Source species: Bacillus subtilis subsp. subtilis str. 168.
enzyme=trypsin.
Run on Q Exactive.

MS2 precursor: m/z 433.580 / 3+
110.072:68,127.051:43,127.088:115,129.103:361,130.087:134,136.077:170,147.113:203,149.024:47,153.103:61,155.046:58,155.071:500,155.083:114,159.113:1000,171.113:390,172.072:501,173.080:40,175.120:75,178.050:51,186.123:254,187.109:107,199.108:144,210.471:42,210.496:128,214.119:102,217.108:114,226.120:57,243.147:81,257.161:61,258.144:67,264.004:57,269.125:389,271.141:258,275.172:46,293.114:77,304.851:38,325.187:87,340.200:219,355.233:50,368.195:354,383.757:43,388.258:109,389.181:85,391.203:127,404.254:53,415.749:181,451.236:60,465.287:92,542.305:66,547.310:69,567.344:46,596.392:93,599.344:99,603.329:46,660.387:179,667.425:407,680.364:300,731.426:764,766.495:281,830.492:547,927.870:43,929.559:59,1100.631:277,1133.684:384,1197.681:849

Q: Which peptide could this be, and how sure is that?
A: TPGNVVALRPM[Oxidation]K - high, 99%

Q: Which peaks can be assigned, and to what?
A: y1 (147.113), y3 (391.203), y4 (547.310), y5 (660.387), y6 (731.426), y7 (830.492), y7++ (415.749), y8 (929.559), y8++ (465.287), y10 (1100.631), y11 (1197.681), y11++ (599.344), b2 (199.108), y1-H2O (129.103), y1-NH3 (130.087), y5-CH4SO (596.392), y6-CH4SO (667.425), y7-CH4SO (766.495), y10-NH3++ (542.305), y11-CH4SO (1133.684), y11-CH4SO++ (567.344), b5-H2O (451.236), a2 (171.113), internal PGN (269.125), internal GNV (271.141), internal PGNV (368.195)

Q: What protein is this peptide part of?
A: Cell shape-determining protein MreB (mreB, Q01465), residues 58 to 69.

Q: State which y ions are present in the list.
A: y1, y3, y4, y5, y6, y7, y8, y10 and y11.

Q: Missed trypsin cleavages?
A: Zero missed sites.

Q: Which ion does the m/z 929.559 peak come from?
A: The ion y8 accounts for m/z 929.559: the last 8 residues (VVALRPMK), charge 1+.